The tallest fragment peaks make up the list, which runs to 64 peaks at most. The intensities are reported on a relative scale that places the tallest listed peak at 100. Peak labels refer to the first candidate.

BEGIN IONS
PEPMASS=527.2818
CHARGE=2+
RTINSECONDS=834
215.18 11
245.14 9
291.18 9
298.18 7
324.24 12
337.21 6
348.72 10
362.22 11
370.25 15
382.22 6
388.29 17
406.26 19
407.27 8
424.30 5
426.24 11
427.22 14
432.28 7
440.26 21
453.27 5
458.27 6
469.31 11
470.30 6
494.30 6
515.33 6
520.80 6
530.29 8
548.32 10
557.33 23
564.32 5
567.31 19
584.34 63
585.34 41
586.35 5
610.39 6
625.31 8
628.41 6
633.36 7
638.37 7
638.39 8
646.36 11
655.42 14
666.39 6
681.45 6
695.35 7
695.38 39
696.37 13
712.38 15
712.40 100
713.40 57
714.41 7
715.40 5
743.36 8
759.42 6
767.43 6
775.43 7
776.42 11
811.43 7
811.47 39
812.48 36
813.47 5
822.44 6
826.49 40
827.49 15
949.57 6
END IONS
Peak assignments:
- y6+, 712.40
- y5+, 584.34
- y6+ isotope, 713.40
- y7+, 811.47
- y6-NH3+, 695.38
- a5+, 557.33
- y7++, 406.26
- b5-H2O+, 567.31
- y3+, 370.25
- y6-NH3+ isotope, 696.37
- b3-H2O+, 324.24
- y4+, 469.31
- a2+, 215.18
- b6-H2O+, 666.39
- b4+, 470.30
- b7-H2O+, 767.43
- b4-NH3+, 453.27
Possible peptides:
1. EIVQDVTLH - very high, 99%
Modified residues: none
Calculated monoisotopic mass: 1052.5502 Da
Precursor mass error: -1.1 ppm
Species: Saccharomyces cerevisiae
Specificity: one end was not made by the enzyme

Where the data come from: Origin (species): Saccharomyces cerevisiae. Experimental condition: strain: BY4741; material: isolated vacuoles; genotype: wild type; time: stationary phase. The proteins were cleaved with trypsin. Fragments were measured at unit resolution, so match them within 0.5 m/z.